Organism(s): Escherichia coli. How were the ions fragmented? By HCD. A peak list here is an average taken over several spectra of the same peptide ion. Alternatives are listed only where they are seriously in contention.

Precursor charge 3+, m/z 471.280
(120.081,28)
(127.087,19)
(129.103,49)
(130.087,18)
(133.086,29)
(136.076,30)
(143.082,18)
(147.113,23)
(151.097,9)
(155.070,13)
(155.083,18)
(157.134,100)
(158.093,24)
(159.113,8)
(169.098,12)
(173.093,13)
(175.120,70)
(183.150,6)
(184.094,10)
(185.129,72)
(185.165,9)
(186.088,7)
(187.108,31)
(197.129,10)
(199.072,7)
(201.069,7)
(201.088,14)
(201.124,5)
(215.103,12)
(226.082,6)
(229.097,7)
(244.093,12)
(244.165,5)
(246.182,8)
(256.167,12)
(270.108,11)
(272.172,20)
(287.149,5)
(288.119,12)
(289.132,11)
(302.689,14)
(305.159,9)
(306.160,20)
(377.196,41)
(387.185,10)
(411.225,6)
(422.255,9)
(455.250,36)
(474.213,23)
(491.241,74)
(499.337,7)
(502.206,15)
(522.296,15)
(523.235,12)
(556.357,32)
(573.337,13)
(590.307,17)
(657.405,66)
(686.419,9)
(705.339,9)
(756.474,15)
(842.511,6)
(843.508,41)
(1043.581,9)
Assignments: 157.134 -> a_2, 158.093 -> y_1-NH3, 175.120 -> y_1, 185.129 -> b_2, 256.167 -> int. LAA, 270.108 -> int. AES-H2O, 272.172 -> y_2, 288.119 -> int. AES, 387.185 -> int. AESV, 422.255 -> y_8^2+, 499.337 -> y_4, 522.296 -> y_10^2+, 556.357 -> y_5, 657.405 -> y_6, 756.474 -> y_7, 843.508 -> y_8, 1043.581 -> y_10
Candidates:
1) ALLAAESVTGVKPR, very high
Modifications: none | Monoisotopic mass: 1410.8195 Da | Matched intensity: 41% | Bond coverage: 9 of 13